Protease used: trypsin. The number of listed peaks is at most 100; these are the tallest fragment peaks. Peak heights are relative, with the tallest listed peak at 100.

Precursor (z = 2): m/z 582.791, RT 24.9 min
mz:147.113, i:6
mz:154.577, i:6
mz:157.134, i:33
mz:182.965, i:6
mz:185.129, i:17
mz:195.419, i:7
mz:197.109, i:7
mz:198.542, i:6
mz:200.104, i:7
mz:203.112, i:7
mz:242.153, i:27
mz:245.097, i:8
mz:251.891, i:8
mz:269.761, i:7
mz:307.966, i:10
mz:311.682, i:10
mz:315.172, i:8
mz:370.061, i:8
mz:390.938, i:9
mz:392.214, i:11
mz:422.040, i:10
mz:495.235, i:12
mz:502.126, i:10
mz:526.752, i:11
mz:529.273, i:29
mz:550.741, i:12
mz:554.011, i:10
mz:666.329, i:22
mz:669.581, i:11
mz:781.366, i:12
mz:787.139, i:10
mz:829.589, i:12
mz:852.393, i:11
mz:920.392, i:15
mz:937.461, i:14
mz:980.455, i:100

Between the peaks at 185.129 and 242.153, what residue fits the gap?
The spacing comes out at 57.024. That corresponds to glycine (G), residue mass 57.021.

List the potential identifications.
LAGAADHHGSTK (99%)

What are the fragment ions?
147.113 (y1); 157.134 (a2); 185.129 (b2); 200.104 (int AGA); 242.153 (b3); 392.214 (y4); 529.273 (y5); 666.329 (y6); 781.366 (y7); 852.393 (y8); 980.455 (y10)

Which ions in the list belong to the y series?
y1, y4, y5, y6, y7, y8 and y10.

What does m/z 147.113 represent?
m/z 147.113 = y1; the last residue (K), charge 1+.

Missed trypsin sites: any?
No.

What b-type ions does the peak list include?
b2 and b3.